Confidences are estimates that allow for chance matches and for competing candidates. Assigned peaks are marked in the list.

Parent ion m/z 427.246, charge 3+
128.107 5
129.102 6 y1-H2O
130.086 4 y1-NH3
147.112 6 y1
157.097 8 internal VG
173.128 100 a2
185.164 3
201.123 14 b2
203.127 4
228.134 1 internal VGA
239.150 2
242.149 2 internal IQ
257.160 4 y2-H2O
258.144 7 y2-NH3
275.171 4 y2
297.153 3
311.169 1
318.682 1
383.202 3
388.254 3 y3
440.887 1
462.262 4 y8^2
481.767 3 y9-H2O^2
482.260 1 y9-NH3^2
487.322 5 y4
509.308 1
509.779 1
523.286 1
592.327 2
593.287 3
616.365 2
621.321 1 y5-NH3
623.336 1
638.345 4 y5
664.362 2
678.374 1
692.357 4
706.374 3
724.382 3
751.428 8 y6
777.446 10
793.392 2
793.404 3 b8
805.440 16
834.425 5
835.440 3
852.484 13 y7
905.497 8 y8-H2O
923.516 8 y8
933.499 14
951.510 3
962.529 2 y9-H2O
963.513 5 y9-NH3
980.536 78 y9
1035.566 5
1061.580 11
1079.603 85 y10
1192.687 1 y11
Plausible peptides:
1. SIVGATLEVIQK + a sodium ion in place of a proton (+21.982 Da) (site open)	probable

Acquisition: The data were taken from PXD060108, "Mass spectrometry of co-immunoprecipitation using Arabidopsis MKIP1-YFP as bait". Organism(s): Arabidopsis thaliana. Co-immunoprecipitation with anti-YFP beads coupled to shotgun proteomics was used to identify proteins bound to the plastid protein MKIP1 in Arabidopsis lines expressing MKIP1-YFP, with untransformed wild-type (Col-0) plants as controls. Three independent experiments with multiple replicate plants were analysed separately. Conditions of this sample: strain: Col-0; extract: anti-YFP co-immunoprecipitate. Protease: trypsin. Instrument = Q Exactive. These are deconvoluted peaks, so an ion of higher charge, the precursor included, can appear at its 1+ m/z.